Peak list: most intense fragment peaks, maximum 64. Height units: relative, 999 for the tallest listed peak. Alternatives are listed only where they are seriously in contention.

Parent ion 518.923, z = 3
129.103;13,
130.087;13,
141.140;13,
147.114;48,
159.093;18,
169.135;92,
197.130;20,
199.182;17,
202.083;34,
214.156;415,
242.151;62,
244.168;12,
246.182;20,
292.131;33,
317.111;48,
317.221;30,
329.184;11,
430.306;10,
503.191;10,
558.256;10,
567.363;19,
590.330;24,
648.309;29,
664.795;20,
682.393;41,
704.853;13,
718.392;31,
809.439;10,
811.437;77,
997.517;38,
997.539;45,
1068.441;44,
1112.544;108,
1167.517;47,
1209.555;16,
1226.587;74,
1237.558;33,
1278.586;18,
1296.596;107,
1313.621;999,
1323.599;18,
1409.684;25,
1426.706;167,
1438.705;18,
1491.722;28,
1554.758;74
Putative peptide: [Carbamidomethyl]-AISNDWEDHLAVK, 80%
Observed mass: 1553.747 Da
Interpreted peaks: y1-H2O (129.10); y1-NH3 (130.09); y1 (147.11); immonium W (159.09); int. SN (202.08); a2 (214.16); b2 (242.15); y2 (246.18); int. SND (317.11); y3 (317.22); b3 (329.18); y4 (430.31); int. SNDW (503.19); b5 (558.26); y5 (567.36); y11-H2O++ (648.31); y6 (682.39); y12-H2O++ (704.85); y7 (811.44); y8 (997.52); y9 (1112.54); y10-NH3 (1209.56); y10 (1226.59); y11-NH3 (1296.60); y11 (1313.62); y12-NH3 (1409.68); y12 (1426.71); p (1554.76)

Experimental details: Sample from Diplonema papillatum. Sample details: strain: ATCC 50162; material: cells; medium: ocean salt medium with 1% horse serum and 0.04% yeast extract; time: late exponential phase. Proteins were cut into peptides with trypsin. Run on LTQ Orbitrap Elite. These are deconvoluted peaks, so an ion of higher charge, the precursor included, can appear at its 1+ m/z.